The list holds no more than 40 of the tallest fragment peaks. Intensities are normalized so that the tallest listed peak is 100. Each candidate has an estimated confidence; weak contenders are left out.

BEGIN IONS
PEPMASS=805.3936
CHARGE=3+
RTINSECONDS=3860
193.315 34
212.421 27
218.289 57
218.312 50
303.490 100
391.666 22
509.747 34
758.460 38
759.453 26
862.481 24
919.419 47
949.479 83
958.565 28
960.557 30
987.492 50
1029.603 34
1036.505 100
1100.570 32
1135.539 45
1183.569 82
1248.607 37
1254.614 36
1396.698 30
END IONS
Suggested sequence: QFELSNEAVAAAFSGNLEDFVR
How sure: 0.90
Mods: none
Chemical formula: C107H160N28O36
Calculated monoisotopic mass: 2413.1550 Da
Bonds covered: 6 of 21
Source protein: Proteasomal ubiquitin receptor ADRM1 homolog (Rpn13, Q7K2G1)
Species: Drosophila melanogaster
Neutral mass: 2413.159 Da
Order not shown by the fragments: Q1-A8, G15-R22
Interpreted peaks: y9-H2O^2 at 509.747 | b8 at 919.419 | y8 at 949.479 | y9 at 1036.505 | y10 at 1183.569 | y11 at 1254.614 | y13 at 1396.698

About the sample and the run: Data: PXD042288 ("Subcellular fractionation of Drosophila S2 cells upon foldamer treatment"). The sample was prepared from Drosophila melanogaster. The sample: material: cultured cells; medium: Schneider's Drosophila medium; time: 48 h. The proteins underwent trypsin digestion. The measurements used Q Exactive HF as the mass spectrometer and HCD for fragmentation.